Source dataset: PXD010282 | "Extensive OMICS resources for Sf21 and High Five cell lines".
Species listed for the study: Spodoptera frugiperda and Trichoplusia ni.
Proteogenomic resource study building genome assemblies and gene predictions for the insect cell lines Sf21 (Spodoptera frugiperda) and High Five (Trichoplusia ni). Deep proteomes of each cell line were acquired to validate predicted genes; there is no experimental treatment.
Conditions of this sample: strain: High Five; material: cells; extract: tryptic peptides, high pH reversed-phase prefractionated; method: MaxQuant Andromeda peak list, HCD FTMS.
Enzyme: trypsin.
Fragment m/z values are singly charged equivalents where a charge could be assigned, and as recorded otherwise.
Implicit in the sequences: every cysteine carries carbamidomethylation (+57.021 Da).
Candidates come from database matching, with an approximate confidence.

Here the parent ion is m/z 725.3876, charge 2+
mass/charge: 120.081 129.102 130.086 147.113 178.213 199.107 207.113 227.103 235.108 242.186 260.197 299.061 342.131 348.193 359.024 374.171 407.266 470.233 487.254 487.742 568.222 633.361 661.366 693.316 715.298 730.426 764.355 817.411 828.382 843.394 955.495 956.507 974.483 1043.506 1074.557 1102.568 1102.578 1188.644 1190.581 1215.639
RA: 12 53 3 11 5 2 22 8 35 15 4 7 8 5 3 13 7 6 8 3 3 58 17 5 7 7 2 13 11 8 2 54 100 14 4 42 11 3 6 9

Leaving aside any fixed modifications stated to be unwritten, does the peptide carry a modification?
No.

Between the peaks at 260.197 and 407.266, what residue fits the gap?
They sit 147.069 apart, and that matches phenylalanine (F) (residue mass 147.068).

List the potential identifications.
SFIKPEDPEFLK [high, 99%]

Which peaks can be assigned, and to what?
imm(F)	120.081
y1-H2O	129.102
y1-NH3	130.086
y1	147.113
int. PE-CO	199.107
a2	207.113
int. PE	227.103
b2	235.108
y2-H2O	242.186
y2	260.197
int. PED	342.131
b3	348.193
int. PEF	374.171
y3	407.266
int. PEFL	487.254
y8^2+	487.742
int. PEDPE	568.222
y5	633.361
int. PEDPEF	715.298
b7	817.411
y8	974.483
b9	1043.506
y9	1102.578
b10	1190.581

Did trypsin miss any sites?
Zero.

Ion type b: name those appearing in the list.
b2, b3, b7, b9 and b10.

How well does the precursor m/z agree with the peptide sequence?
Using the theoretical m/z of 725.3848, one obtains an error of +3.8 ppm.